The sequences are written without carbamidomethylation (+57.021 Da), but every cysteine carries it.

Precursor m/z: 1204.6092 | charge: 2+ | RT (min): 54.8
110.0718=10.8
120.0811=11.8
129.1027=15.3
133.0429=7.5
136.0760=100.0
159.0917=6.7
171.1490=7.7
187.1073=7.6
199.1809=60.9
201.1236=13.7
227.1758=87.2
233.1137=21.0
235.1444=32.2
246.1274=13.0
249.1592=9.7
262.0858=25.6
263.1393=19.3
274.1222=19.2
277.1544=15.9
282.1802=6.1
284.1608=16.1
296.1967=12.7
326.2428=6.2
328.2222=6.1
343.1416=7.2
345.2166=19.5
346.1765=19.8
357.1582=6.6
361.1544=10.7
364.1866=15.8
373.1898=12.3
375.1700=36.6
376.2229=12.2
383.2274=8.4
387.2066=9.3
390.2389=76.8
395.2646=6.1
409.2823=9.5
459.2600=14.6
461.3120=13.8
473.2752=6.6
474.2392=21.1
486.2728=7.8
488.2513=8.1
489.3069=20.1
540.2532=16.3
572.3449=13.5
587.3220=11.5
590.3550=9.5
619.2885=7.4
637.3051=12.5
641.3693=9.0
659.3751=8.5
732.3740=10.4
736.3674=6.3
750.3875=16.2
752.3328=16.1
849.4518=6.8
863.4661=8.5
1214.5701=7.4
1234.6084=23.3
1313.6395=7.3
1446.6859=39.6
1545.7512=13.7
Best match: LLYVTCIVPDGNRPDYLSVVD
Confidence: 90%
Mods: only the fixed ones; Elemental formula: C108H170N26O34S; Calculated mass: 2407.2093 Da; Matched intensity: 76%; Backbone bonds with an ion: 9 of 20; Neutral mass: 2407.204 Da; Cleavage: one end was not made by the enzyme
Ions assigned: y2 at 233.1137, y11 at 1234.6084, y13 at 1446.6859, y14 at 1545.7512, b2 at 227.1758, b3 at 390.2389, b4 at 489.3069, b5 at 590.3550, b6 at 750.3875, b7 at 863.4661, b5-H2O at 572.3449, b6-H2O at 732.3740, a2 at 199.1809, a4 at 461.3120, int(SV) at 187.1073, int(VT) at 201.1236, int(YV-CO) at 235.1444, int(CI-CO) at 246.1274, int(LY-CO) at 249.1592, int(TC) at 262.0858, int(YV) at 263.1393, int(CI) at 274.1222, int(LY) at 277.1544, int(VTC-H2O) at 343.1416, int(YVT-H2O) at 346.1765, int(TCI-H2O) at 357.1582, int(VTC) at 361.1544, int(YVT) at 364.1866, int(CIV) at 373.1898, int(TCI) at 375.1700, int(LYV) at 376.2229, int(VTCI) at 474.2392, int(PDGNR) at 540.2532, int(PDGNRP) at 637.3051, imm(C(cam)) at 133.0429, imm(Y) at 136.0760

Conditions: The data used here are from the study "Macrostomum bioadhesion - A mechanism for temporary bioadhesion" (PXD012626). Source species: Macrostomum lignano. Conditions of this sample: strain: DV1. Digested with trypsin. Acquisition: HCD on Q Exactive.